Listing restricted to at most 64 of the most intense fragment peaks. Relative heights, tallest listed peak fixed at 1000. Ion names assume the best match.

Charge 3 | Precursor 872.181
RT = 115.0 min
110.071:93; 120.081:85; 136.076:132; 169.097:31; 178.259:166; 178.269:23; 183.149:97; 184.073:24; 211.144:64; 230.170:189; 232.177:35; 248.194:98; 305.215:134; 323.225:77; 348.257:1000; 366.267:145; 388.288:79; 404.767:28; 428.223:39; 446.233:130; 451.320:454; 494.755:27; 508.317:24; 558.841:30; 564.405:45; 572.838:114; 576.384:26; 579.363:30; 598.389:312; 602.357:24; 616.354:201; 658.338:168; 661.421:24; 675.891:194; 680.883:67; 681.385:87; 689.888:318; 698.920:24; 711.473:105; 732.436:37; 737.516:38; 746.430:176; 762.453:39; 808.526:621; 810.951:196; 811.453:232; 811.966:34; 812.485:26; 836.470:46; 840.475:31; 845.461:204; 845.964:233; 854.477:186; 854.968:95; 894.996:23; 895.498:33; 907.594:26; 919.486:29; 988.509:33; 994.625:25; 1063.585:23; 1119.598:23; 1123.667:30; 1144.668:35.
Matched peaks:
* 120.081 = Imm-F
* 183.149 = int(PL-28)
* 211.144 = int(PL)
* 305.215 = whole tag
* 404.767 = y4^2
* 451.320 = y1
* 508.317 = b3^2
* 572.838 = b4^2
* 598.389 = y2
* 616.354 = b5^2
* 680.883 = b6-18^2
* 681.385 = b6-18^2 iso1
* 689.888 = b6^2
* 711.473 = y3
* 737.516 = b1
* 746.430 = b7^2
* 808.526 = y4
* 810.951 = b8^2
* 811.453 = b8^2 iso1
* 845.461 = b9-18^2
* 845.964 = b9-18^2 iso1
* 894.996 = b10-18^2
* 895.498 = b10-18^2 iso1
* 907.594 = y5
* 994.625 = y6
* 1123.667 = y7
* 1144.668 = b4
Putative peptide: [TMTpro]-K[TMTpro]MFESFIESVPLFK[TMTpro] (99%)
PTMs: a TMTpro tag on the N-terminus, a TMTpro tag on K1 and a TMTpro tag on K14
Molecular formula: C106[13C]21H199N19[15N]6O30S
From protein: cAMP-dependent protein kinase type II-alpha regulatory subunit (Prkar2a, P12367)
Measured neutral mass: 2613.521 Da
Residues whose order the peaks leave open: M2-F3

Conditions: Sample organism: Mus musculus. Experimental condition: material: heart. The enzyme used for digestion was trypsin. Precursors were fragmented using HCD; instrument: Orbitrap Fusion Lumos.